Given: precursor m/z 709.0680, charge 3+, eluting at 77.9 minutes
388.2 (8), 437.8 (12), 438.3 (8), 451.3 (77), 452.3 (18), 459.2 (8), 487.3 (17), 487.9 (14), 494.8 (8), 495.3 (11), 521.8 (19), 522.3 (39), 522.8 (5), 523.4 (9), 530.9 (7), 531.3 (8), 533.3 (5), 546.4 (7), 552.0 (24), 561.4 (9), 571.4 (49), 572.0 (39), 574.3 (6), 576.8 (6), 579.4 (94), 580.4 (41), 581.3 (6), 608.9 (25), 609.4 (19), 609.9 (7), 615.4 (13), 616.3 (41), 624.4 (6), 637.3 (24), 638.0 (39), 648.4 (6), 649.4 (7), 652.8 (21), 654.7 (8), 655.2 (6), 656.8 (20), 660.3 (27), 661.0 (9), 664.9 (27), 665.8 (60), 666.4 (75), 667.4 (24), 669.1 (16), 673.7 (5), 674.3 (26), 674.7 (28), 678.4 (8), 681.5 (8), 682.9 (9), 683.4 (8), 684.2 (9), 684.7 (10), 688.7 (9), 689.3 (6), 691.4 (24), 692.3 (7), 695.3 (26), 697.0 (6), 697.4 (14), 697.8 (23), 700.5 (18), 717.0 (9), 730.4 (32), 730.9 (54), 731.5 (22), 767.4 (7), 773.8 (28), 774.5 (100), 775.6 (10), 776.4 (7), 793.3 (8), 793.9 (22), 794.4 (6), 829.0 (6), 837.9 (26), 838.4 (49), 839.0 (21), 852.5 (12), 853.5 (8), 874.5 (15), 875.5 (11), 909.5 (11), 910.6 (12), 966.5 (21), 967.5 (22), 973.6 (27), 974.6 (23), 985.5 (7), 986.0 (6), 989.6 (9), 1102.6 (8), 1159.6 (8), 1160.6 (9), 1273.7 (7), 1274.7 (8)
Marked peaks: y1 +K[TMTpro] (451.3) | y2 +A (522.3) | y3 +G (579.4) | y4 +S (666.4) | y5 +W (852.5) | y6 +G (909.5) | y7 +G (966.5) | y8 2+ +V (533.3) | y9 2+ +S (576.8) | b7 (874.5) | b8 +V (973.6) | b8 2+ (487.3) | b9 2+ +S (530.9) | b10 +V (1159.6) | b11 2+ +G (608.9) | b12 +G (1273.7) | b12 2+ (637.3) | b13 2+ +W (730.4) | b14 2+ +S (773.8) | y3-H2O (561.4) | y4-H2O (648.4) | y4-NH3 (649.4) | b10-H2O 2+ (571.4) | b16-H2O 2+ (829.0) | b16 2+ or y15-H2O 2+ (837.9) | y1 isotope (452.3) | y4 isotope (667.4) | y5 isotope (853.5) | b7 isotope (875.5)
Candidates:
1. [TMTpro]-GAGGDIVVSVGGWSGAK[TMTpro] | 99%
Modified residues: a TMTpro tag on the N-terminus and a TMTpro tag on K17
Formula: C82[13C]14H155N21[15N]4O28
Monoisotopic mass: 2124.1824 Da
Cleavages seen: 10 of 16
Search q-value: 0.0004
Source protein: Chitinase (KY5_6899, A0A291QK63)
Location: 118-134
Organism: Streptomyces formicae
Residues the ladder does not order: G1-V7

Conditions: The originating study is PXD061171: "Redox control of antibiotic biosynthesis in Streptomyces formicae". This sample is of Streptomyces formicae origin. Conditions of this sample: material: whole-cell biomass; medium: SFM agar; time: 5 days growth. Proteins were proteolysed with trypsin. MS instrument: Orbitrap Eclipse | fragmentation: CID. Fragment masses are of low resolution, good to about 0.5 m/z.